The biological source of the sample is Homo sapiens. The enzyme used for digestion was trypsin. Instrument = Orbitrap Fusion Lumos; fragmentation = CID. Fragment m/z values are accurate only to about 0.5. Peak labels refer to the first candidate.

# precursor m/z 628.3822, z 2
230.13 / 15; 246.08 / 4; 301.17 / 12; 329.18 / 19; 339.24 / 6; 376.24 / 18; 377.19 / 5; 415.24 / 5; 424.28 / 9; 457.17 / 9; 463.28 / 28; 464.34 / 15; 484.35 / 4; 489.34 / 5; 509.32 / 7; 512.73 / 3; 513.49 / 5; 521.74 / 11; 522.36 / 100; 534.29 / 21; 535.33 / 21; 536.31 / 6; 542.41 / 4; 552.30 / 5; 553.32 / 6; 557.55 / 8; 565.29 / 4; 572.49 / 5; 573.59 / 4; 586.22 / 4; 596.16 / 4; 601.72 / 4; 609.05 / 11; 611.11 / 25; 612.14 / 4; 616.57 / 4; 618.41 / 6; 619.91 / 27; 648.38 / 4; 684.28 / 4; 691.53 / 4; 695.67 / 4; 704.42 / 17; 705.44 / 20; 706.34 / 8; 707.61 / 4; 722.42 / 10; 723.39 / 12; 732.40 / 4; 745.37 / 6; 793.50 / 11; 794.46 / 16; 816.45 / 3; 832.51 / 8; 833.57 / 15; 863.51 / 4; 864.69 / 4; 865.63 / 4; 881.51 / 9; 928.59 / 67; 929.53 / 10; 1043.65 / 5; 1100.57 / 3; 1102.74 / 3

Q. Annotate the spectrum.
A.
y1 376.24
y2 463.28
y3 534.29
y6 832.51
y8++ 521.74
b4 424.28
b5 552.30
b7 722.42
b8 793.50
y7-NH3 928.59
b7-NH3 705.44
b9-NH3 863.51
y5 or b7-H2O 704.42
y1 isotope 377.19
b7-NH3 isotope 706.34
y7-NH3 isotope 929.53

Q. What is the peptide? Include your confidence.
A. {"VNPIQGLASK[TMT6plex]": "almost certain"}

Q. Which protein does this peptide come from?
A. Cytochrome c oxidase subunit 4 isoform 1, mitochondrial (COX4I1, P13073), residues 150 to 159.